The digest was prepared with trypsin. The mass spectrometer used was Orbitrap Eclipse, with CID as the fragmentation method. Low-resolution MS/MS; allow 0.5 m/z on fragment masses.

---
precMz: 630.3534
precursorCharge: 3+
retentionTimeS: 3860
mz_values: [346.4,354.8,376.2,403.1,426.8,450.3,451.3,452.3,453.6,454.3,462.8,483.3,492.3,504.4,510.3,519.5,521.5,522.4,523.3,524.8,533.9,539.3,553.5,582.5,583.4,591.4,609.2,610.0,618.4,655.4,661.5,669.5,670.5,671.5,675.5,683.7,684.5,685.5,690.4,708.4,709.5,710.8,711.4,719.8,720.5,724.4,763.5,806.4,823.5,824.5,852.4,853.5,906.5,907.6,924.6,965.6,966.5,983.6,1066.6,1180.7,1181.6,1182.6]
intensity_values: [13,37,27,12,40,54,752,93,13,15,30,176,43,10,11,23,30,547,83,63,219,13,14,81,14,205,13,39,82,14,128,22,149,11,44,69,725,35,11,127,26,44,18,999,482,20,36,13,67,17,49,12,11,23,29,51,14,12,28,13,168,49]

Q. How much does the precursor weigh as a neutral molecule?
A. (m/z − 1.00728) × 3 = 1888.038 Da.

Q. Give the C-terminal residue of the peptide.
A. K = lysine.

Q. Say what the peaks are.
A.
ion	m/z
y1 +K(+304.21)	451.3
y2 +A	522.4
y3 +W	708.4
y3^2+	354.8
y4 +D	823.5
y5 +T	924.6
y5^2+	462.8
y6^2+ +L	519.5
b1 +(+304.21)-A	376.2
b4 +YGQ	724.4
b5 +Q	852.4
b5^2+	426.8
b6 +L	965.6
b6^2+	483.3
b7 +T	1066.6
b7^2+	533.9
b8 +D	1181.6
b8^2+	591.4
b9^2+ +W	684.5
b10^2+ +A	719.8
b7-H2O^2+	524.8
b8-H2O^2+	582.5
b9-H2O^2+	675.5
y1 isotope	452.3
y2 isotope	523.3
y3 isotope	709.5
y4 isotope	824.5
b5 isotope	853.5
b6 isotope	966.5
b8 isotope	1182.6

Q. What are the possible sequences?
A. (+304.21)-AYGQQLTDWAK(+304.21)
Match confidence: 0.99